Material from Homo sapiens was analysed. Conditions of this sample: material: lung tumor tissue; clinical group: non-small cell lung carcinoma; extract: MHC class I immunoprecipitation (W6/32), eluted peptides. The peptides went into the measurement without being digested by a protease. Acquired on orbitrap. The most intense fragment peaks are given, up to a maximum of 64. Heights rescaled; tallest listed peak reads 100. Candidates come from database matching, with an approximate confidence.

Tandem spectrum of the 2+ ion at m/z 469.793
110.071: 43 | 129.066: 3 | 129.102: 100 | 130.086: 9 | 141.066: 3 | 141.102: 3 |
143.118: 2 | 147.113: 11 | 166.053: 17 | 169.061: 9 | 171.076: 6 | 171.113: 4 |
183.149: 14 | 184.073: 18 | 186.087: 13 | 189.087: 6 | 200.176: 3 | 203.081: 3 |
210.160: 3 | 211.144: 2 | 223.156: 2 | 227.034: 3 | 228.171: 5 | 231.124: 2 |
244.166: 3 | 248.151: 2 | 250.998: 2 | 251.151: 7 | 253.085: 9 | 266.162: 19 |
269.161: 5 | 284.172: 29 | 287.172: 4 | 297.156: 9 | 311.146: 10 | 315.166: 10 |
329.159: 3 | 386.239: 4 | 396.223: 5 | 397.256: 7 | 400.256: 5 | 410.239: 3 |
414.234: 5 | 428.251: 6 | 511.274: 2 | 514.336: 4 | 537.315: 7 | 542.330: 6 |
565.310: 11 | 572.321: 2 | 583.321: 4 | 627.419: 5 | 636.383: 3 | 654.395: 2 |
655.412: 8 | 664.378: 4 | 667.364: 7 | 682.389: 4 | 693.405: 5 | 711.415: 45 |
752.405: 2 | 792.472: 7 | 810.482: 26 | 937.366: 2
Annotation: 110.071: H immonium; 129.102: y(1)-H2O+; 130.086: y(1)-NH3+; 147.113: y(1)+; 200.176: a(2)+; 210.160: b(2)-H2O+; 211.144: b(2)-NH3+; 228.171: b(2)+; 266.162: y(2)-H2O+; 284.172: y(2)+; 315.166: int. GGSI; 397.256: y(3)+; 514.336: a(6)+; 542.330: b(6)+; 627.419: a(7)+; 636.383: y(6)-H2O+; 654.395: y(6)+; 655.412: b(7)+; 693.405: y(7)-H2O+; 711.415: y(7)+; 792.472: b(8)+; 810.482: y(8)+
Sequence: KVGGSIIHK [99%]
Monoisotopic mass: 937.5709 Da | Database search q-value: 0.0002 | Source protein: Epithelial sodium channel subunit gamma (SCNN1G, P51170) | Residues: 181-189 | Protein's organism: Homo sapiens | Observed mass: 937.571 Da | Order not shown by the fragments: G4-I6